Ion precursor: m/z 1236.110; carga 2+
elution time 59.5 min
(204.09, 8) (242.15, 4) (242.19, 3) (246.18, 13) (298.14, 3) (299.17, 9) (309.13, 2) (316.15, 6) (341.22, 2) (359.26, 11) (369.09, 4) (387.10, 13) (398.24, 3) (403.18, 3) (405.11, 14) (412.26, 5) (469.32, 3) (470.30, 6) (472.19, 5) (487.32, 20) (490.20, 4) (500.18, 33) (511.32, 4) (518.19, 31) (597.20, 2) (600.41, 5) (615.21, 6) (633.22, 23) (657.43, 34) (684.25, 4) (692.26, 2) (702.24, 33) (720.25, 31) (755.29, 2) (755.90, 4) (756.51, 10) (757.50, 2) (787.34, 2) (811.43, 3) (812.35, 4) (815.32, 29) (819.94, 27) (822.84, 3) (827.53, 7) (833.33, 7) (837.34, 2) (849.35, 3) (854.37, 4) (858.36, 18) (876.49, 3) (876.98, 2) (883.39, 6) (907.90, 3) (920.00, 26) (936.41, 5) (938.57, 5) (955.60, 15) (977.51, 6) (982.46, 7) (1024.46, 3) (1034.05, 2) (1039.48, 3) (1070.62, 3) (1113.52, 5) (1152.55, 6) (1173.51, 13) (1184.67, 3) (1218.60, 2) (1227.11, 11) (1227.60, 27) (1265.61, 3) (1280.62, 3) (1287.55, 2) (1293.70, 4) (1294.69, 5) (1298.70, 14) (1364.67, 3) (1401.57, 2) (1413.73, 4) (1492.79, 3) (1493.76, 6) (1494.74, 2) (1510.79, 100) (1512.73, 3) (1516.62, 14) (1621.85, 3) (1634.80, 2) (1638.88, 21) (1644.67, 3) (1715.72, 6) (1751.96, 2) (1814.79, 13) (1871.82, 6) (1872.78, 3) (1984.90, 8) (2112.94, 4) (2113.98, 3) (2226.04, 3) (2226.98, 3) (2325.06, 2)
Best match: C[Pyro-carbamidomethyl]SSSLDSIKPDNNDQAVGIQIVK [70%]
Observed mass: 2470.205 Da
Peak labels: 246.18: y2, 359.26: y3, 487.32: y4, 600.41: y5, 657.43: y6, 756.51: y7, 827.53: y8, 955.60: y9, 1070.62: y10, 1184.67: y11, 1298.70: y12, 1413.73: y13, 1510.79: y14, 755.90: y14++, 1638.88: y15, 819.94: y15++, 1751.96: y16, 876.49: y16++, 920.00: y17++, 977.51: y18++, 1034.05: y19++, 405.11: b4, 518.19: b5, 633.22: b6, 720.25: b7, 833.33: b8, 1173.51: b11, 1287.55: b12, 1516.62: b14, 1644.67: b15, 822.84: b15++, 1715.72: b16, 858.36: b16++, 1814.79: b17, 907.90: b17++, 1871.82: b18, 936.41: b18++, 1984.90: b19, 2112.94: b20, 2226.04: b21, 1113.52: b21++, 470.30: y4-NH3, 938.57: y9-NH3, 1492.79: y14-H2O, 1493.76: y14-NH3, 1621.85: y15-NH3, 811.43: y15-NH3++, 387.10: b4-H2O, 500.18: b5-H2O, 615.21: b6-H2O, 702.24: b7-H2O, 815.32: b8-H2O, 849.35: b16-H2O++, 490.20: a5, 692.26: a7, 1227.11: p-H2O++, 1227.60: p-NH3++, 242.15: IQ internal, 242.19: IK internal, 298.14: SLD-H2O internal, 299.17: QAV internal, 316.15: SLD internal, 341.22: QIV internal, 398.24: VGIQ internal, 403.18: SSLD internal, 412.26: GIQI internal

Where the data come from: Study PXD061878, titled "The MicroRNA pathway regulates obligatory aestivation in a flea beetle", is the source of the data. Organism of origin: Psylliodes chrysocephalus. Conditions of this sample: material: whole body, adult females (pool of 4). Digested with trypsin. The instrument in this experiment was Q Exactive; ions were fragmented by HCD.